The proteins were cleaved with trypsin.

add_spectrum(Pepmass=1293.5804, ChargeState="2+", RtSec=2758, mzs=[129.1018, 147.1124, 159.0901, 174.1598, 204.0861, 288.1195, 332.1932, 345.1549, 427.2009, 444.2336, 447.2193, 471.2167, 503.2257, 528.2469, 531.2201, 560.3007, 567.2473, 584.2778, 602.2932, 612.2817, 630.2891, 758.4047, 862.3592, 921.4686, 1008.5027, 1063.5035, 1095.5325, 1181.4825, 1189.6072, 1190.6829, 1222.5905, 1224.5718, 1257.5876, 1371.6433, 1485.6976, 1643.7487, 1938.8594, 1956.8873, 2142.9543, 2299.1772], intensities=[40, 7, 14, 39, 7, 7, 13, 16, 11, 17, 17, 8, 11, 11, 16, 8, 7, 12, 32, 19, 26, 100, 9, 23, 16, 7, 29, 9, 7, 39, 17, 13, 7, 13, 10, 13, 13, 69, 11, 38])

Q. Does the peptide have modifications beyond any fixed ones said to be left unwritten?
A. No, there is none to report.

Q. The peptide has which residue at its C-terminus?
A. K, lysine.

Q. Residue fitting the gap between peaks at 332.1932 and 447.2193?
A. The residue matching the gap of 115.0261 is aspartate (D), residue mass 115.0269.

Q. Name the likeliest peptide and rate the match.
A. VGETGWPTDGTNFESSYPTLDNAK
Chance of being right: 0.99

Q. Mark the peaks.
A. 147.1124 y1 +K | 332.1932 y3 +NA | 447.2193 y4 +D | 560.3007 y5 +L | 758.4047 y7 +PT | 921.4686 y8 +Y | 1008.5027 y9 +S | 1095.5325 y10 +S | 1224.5718 y11 +E | 1371.6433 y12 +F | 1485.6976 y13 +N | 1643.7487 y15 +GT | 1956.8873 y18 +PTD | 2142.9543 y19 +W | 630.2891 b6 | 1938.8594 y18-H2O | 612.2817 b6-H2O | 129.1018 a2 | 602.2932 a6 | 288.1195 internal GET | 345.1549 internal TGW | 159.0901 W immonium

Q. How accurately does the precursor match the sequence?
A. The expected m/z is 1293.5852, making the error -3.7 ppm.

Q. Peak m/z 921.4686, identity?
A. At m/z 921.4686: y8, corresponding to the last 8 residues (YPTLDNAK), charge 1+.

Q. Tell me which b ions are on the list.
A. b6.